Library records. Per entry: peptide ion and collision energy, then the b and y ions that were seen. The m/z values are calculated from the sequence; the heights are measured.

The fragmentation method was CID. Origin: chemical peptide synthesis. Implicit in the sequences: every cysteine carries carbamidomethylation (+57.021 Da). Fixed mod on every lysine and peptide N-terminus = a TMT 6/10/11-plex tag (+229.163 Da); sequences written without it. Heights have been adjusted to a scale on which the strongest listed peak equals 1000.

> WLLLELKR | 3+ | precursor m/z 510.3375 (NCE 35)
> mz=175.119 int=375 <y1+>
> mz=266.692 int=62 <y2++>
> mz=323.234 int=844 <y3++>
> mz=387.755 int=125 <y4++>
> mz=416.250 int=281 <b1+>
> mz=444.297 int=219 <y5++>
> mz=500.839 int=1000 <y6++>
> mz=529.334 int=438 <b2+>
> mz=532.377 int=62 <y2+>
> mz=557.381 int=250 <y7++>
> mz=642.418 int=688 <b3+>
> mz=645.461 int=94 <y3+>
> mz=677.947 int=938 <b7++>
> mz=755.502 int=250 <b4+>
> mz=774.503 int=62 <y4+>
> mz=884.544 int=469 <b5+>
> mz=887.588 int=31 <y5+>
> mz=997.628 int=31 <b6+>

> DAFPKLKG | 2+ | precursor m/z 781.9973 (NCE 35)
> mz=345.197 int=150 <b1+>
> mz=416.234 int=150 <b2+>
> mz=433.297 int=50 <y2+>
> mz=500.850 int=260 <y5++>
> mz=509.310 int=30 <b5++>
> mz=546.381 int=50 <y3+>
> mz=563.303 int=220 <b3+>
> mz=565.852 int=20 <b6++>
> mz=574.384 int=90 <y6++>
> mz=609.902 int=1000 <y7++>
> mz=744.481 int=270 <b7++>
> mz=903.639 int=20 <y4+>
> mz=1000.692 int=480 <y5+>
> mz=1017.613 int=40 <b5+>
> mz=1130.697 int=40 <b6+>
> mz=1147.760 int=100 <y6+>
> mz=1218.797 int=110 <y7+>

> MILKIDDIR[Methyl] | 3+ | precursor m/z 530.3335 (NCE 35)
> mz=189.135 int=20 <y1+>
> mz=302.219 int=310 <y2+>
> mz=417.246 int=20 <y3+>
> mz=472.822 int=20 <b4++>
> mz=474.295 int=10 <b2+>
> mz=501.811 int=10 <y6++>
> mz=587.379 int=60 <b3+>
> mz=644.391 int=1000 <b7++>
> mz=645.357 int=250 <y5+>
> mz=700.933 int=30 <b8++>

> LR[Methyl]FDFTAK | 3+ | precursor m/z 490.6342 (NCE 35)
> mz=257.189 int=20 <b2++>
> mz=343.254 int=10 <b1+>
> mz=376.276 int=90 <y1+>
> mz=388.237 int=1000 <b4++>
> mz=447.313 int=150 <y2+>
> mz=461.771 int=50 <b5++>
> mz=479.266 int=30 <y6++>
> mz=512.295 int=30 <b6++>
> mz=547.813 int=20 <b7++>
> mz=548.361 int=100 <y3+>
> mz=695.429 int=420 <y4+>
> mz=775.466 int=20 <b4+>

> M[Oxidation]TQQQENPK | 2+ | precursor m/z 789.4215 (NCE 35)
> mz=376.276 int=191 <y1+>
> mz=377.206 int=74 <b1+>
> mz=473.328 int=1000 <y2+>
> mz=478.253 int=88 <b2+>
> mz=486.769 int=29 <y6++>
> mz=550.799 int=29 <y7++>
> mz=587.371 int=456 <y3+>
> mz=606.312 int=74 <b3+>
> mz=716.414 int=162 <y4+>
> mz=734.370 int=162 <b4+>
> mz=844.473 int=118 <y5+>
> mz=862.429 int=162 <b5+>
> mz=972.531 int=162 <y6+>
> mz=991.472 int=265 <b6+>
> mz=1100.590 int=177 <y7+>
> mz=1105.515 int=574 <b7+>
> mz=1201.637 int=338 <y8+>
> mz=1202.567 int=103 <b8+>

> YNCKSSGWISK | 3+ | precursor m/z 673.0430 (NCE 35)
> mz=376.276 int=210 <y1+>
> mz=393.234 int=150 <b1+>
> mz=410.250 int=20 <y5++>
> mz=463.308 int=670 <y2+>
> mz=507.276 int=100 <b2+>
> mz=512.786 int=180 <b4++>
> mz=556.302 int=270 <b5++>
> mz=576.392 int=510 <y3+>
> mz=599.818 int=420 <b6++>
> mz=628.329 int=530 <b7++>
> mz=721.369 int=1000 <b8++>
> mz=755.926 int=230 <y9++>
> mz=762.471 int=190 <y4+>
> mz=777.911 int=690 <b9++>
> mz=812.948 int=730 <y10++>
> mz=819.493 int=290 <y5+>
> mz=821.427 int=240 <b10++>
> mz=906.525 int=190 <y6+>
> mz=993.557 int=140 <y7+>
> mz=1024.565 int=20 <b4+>
> mz=1111.597 int=10 <b5+>
> mz=1198.629 int=10 <b6+>
> mz=1255.651 int=20 <b7+>
> mz=1441.730 int=20 <b8+>
> mz=1554.814 int=20 <b9+>

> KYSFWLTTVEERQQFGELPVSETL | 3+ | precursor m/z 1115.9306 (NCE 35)
> mz=585.839 int=20 <b5++>
> mz=642.381 int=20 <b6++>
> mz=645.345 int=100 <y6+>
> mz=692.905 int=10 <b7++>
> mz=743.429 int=10 <b8++>
> mz=758.429 int=40 <y7+>
> mz=792.963 int=20 <b9++>
> mz=857.484 int=40 <b10++>
> mz=922.006 int=20 <b11++>
> mz=944.494 int=20 <y9+>
> mz=984.592 int=20 <b4+>
> mz=1000.056 int=50 <b12++>
> mz=1064.086 int=40 <b13++>
> mz=1091.562 int=30 <y10+>
> mz=1128.115 int=100 <b14++>
> mz=1201.649 int=200 <b15++>
> mz=1230.160 int=20 <b16++>
> mz=1294.681 int=360 <b17++>
> mz=1351.223 int=1000 <b18++>
> mz=1449.284 int=180 <b20++>
> mz=1492.800 int=20 <b21++>
> mz=1557.321 int=10 <b22++>

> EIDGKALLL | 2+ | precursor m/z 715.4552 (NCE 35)
> mz=358.270 int=150 <y3+>
> mz=359.213 int=110 <b1+>
> mz=472.297 int=110 <b2+>
> mz=501.305 int=110 <b5++>
> mz=536.824 int=160 <b6++>
> mz=587.324 int=580 <b3+>
> mz=593.366 int=880 <b7++>
> mz=644.345 int=40 <b4+>
> mz=649.908 int=1000 <b8++>
> mz=843.586 int=480 <y6+>
> mz=958.613 int=60 <y7+>
> mz=1071.698 int=70 <y8+>
> mz=1072.640 int=50 <b6+>

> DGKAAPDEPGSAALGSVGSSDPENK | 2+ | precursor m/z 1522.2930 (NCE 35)
> mz=490.319 int=50 <y2+>
> mz=716.414 int=1000 <y4+>
> mz=759.477 int=100 <b3+>
> mz=813.430 int=20 <b13++>
> mz=830.514 int=120 <b4+>
> mz=831.441 int=50 <y5+>
> mz=898.483 int=30 <b15++>
> mz=901.551 int=250 <b5+>
> mz=918.473 int=30 <y6+>
> mz=941.999 int=20 <b16++>
> mz=1005.505 int=40 <y7+>
> mz=1062.526 int=100 <y8+>
> mz=1063.560 int=30 <b19++>
> mz=1113.630 int=710 <b7+>
> mz=1161.595 int=40 <y9+>
> mz=1164.590 int=50 <b21++>
> mz=1242.673 int=280 <b8+>
> mz=1248.627 int=40 <y10+>
> mz=1305.648 int=150 <y11+>
> mz=1321.687 int=20 <y23++>
> mz=1334.659 int=20 <b24++>
> mz=1350.198 int=570 <y24++>
> mz=1396.747 int=30 <b10+>
> mz=1418.732 int=60 <y12+>
> mz=1483.779 int=20 <b11+>
> mz=1489.770 int=110 <y13+>
> mz=1554.816 int=30 <b12+>
> mz=1560.807 int=30 <y14+>
> mz=1625.854 int=60 <b13+>
> mz=1647.839 int=30 <y15+>
> mz=1704.860 int=40 <y16+>
> mz=1738.938 int=100 <b14+>
> mz=1795.959 int=30 <b15+>
> mz=1801.913 int=180 <y17+>
> mz=1882.991 int=20 <b16+>
> mz=1930.956 int=190 <y18+>
> mz=1982.059 int=30 <b17+>

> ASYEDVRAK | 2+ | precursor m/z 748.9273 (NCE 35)
> mz=301.207 int=30 <b1+>
> mz=351.745 int=40 <y4++>
> mz=376.276 int=50 <y1+>
> mz=388.239 int=20 <b2+>
> mz=447.313 int=40 <y2+>
> mz=525.775 int=20 <b7++>
> mz=551.303 int=30 <b3+>
> mz=561.293 int=30 <b8++>
> mz=598.827 int=40 <y8++>
> mz=603.414 int=30 <y3+>
> mz=680.345 int=70 <b4+>
> mz=702.482 int=1000 <y4+>
> mz=795.372 int=910 <b5+>
> mz=817.509 int=50 <y5+>
> mz=894.441 int=10 <b6+>
> mz=946.552 int=20 <y6+>
> mz=1050.542 int=20 <b7+>
> mz=1109.615 int=20 <y7+>
> mz=1121.579 int=20 <b8+>
> mz=1196.647 int=30 <y8+>

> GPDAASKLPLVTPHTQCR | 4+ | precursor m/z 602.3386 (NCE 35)
> mz=287.192 int=20 <b1+>
> mz=335.150 int=10 <y2+>
> mz=351.161 int=160 <y5++>
> mz=399.687 int=360 <y6++>
> mz=403.545 int=10 <y10+++>
> mz=441.240 int=30 <y11+++>
> mz=450.211 int=60 <y7++>
> mz=463.208 int=60 <y3+>
> mz=499.271 int=340 <b3+>
> mz=543.321 int=1000 <b7++>
> mz=556.287 int=30 <y9++>
> mz=560.326 int=20 <y12+++>
> mz=564.256 int=300 <y4+>
> mz=570.308 int=190 <b4+>
> mz=589.336 int=70 <y13+++>
> mz=604.814 int=20 <y10++>
> mz=613.015 int=20 <y14+++>
> mz=615.033 int=70 <b14+++>
> mz=636.694 int=280 <y15+++>
> mz=641.346 int=70 <b5+>
> mz=648.390 int=90 <b9++>
> mz=661.356 int=10 <y11++>
> mz=675.037 int=10 <y16+++>
> mz=691.402 int=70 <b16+++>
> mz=701.315 int=170 <y5+>
> mz=704.932 int=600 <b10++>
> mz=707.388 int=20 <y17+++>
> mz=728.378 int=20 <b6+>
> mz=744.745 int=90 <b17+++>
> mz=754.466 int=580 <b11++>
> mz=798.368 int=630 <y6+>
> mz=804.990 int=730 <b12++>
> mz=839.985 int=20 <y12++>
> mz=853.516 int=10 <b13++>
> mz=883.501 int=30 <y13++>
> mz=899.415 int=140 <y7+>
> mz=998.484 int=60 <y8+>
> mz=1111.568 int=10 <y9+>
> mz=1208.620 int=50 <y10+>

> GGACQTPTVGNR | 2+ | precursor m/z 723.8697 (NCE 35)
> mz=287.192 int=322 <b1+>
> mz=289.162 int=143 <y2+>
> mz=344.213 int=179 <b2+>
> mz=346.183 int=179 <y3+>
> mz=372.704 int=36 <y7++>
> mz=415.250 int=322 <b3+>
> mz=445.252 int=179 <y4+>
> mz=546.299 int=71 <y5+>
> mz=552.267 int=36 <y10++>
> mz=575.281 int=250 <b4+>
> mz=643.352 int=964 <y6+>
> mz=703.339 int=964 <b5+>
> mz=744.400 int=322 <y7+>
> mz=804.387 int=1000 <b6+>
> mz=872.458 int=143 <y8+>
> mz=901.440 int=36 <b7+>
> mz=1002.488 int=286 <b8+>
> mz=1032.489 int=322 <y9+>
> mz=1101.556 int=322 <b9+>
> mz=1103.526 int=107 <y10+>
> mz=1158.578 int=143 <b10+>
> mz=1160.548 int=214 <y11+>
> mz=1272.620 int=643 <b11+>

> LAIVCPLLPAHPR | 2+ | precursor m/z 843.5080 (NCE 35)
> mz=272.172 int=100 <y2+>
> mz=343.254 int=410 <b1+>
> mz=402.248 int=10 <y7++>
> mz=409.231 int=20 <y3+>
> mz=414.291 int=800 <b2+>
> mz=480.268 int=30 <y4+>
> mz=527.375 int=970 <b3+>
> mz=530.790 int=30 <y9++>
> mz=577.320 int=820 <y5+>
> mz=626.444 int=1000 <b4+>
> mz=636.866 int=40 <y11++>
> mz=672.384 int=50 <y12++>
> mz=690.405 int=100 <y6+>
> mz=707.926 int=170 <b11++>
> mz=756.452 int=40 <b12++>
> mz=786.474 int=630 <b5+>
> mz=803.489 int=110 <y7+>
> mz=883.527 int=50 <b6+>
> mz=900.541 int=760 <y8+>
> mz=996.611 int=240 <b7+>
> mz=1060.572 int=890 <y9+>
> mz=1109.695 int=570 <b8+>
> mz=1159.641 int=800 <y10+>
> mz=1206.748 int=20 <b9+>
> mz=1272.724 int=360 <y11+>
> mz=1277.785 int=110 <b10+>
> mz=1343.762 int=620 <y12+>
> mz=1414.844 int=150 <b11+>
> mz=1511.897 int=70 <b12+>

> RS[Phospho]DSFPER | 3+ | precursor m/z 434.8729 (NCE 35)
> mz=175.119 int=290 <y1+>
> mz=193.639 int=70 <b1++>
> mz=201.111 int=50 <y3++>
> mz=274.645 int=20 <y4++>
> mz=277.138 int=670 <b2++>
> mz=304.162 int=40 <y2+>
> mz=318.161 int=10 <y5++>
> mz=334.652 int=1000 <b3++>
> mz=375.674 int=60 <y6++>
> mz=378.168 int=280 <b4++>
> mz=386.271 int=200 <b1+>
> mz=401.214 int=430 <y3+>
> mz=451.702 int=50 <b5++>
> mz=459.174 int=40 <y7++>
> mz=500.229 int=60 <b6++>
> mz=548.283 int=280 <y4+>
> mz=553.270 int=30 <b2+>
> mz=564.750 int=240 <b7++>
> mz=635.315 int=400 <y5+>
> mz=668.297 int=30 <b3+>
> mz=750.342 int=70 <y6+>